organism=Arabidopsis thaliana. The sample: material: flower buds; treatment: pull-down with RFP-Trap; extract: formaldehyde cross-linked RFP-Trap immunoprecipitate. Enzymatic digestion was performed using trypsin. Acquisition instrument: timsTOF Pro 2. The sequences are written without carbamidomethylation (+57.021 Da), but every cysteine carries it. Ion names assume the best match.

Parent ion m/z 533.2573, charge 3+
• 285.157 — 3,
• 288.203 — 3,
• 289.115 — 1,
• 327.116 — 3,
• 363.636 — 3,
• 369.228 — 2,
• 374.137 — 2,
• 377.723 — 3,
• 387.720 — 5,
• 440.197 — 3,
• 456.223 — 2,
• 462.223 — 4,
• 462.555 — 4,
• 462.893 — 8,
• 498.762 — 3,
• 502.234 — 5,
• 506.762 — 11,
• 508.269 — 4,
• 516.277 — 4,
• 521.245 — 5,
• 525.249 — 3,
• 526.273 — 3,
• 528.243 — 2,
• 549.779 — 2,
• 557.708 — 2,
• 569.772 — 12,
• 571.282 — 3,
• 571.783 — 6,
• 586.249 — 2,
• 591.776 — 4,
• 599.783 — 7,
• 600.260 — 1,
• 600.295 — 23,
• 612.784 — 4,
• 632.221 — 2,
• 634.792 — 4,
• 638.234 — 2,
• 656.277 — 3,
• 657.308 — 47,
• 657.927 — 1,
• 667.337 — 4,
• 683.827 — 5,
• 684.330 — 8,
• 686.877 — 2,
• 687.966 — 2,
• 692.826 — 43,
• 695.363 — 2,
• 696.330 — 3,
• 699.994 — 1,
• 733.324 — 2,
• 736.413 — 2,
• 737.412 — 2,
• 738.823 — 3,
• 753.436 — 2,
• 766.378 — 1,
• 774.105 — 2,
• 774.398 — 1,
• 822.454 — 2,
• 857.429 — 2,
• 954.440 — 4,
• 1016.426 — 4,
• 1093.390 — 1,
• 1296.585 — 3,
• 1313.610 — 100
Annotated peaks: 1313.610 y12 | 657.308 y12²⁺ | 692.826 y13²⁺ | 506.762 y9²⁺ | 684.330 y13-H2O²⁺ M+1 | 683.827 y13-H2O²⁺ | 462.555 y13³⁺ M+1 | 462.223 y13³⁺ | 571.282 y10²⁺ | 1296.585 y12-NH3 | 285.157 b4 | 753.436 y6 | 369.228 y3 | 586.249 b7 | 736.413 y6-NH3
Possible sequences:
* GGVAN(+0.98)GESGDVERPPR [0.70]
* another sequence or form [0.30]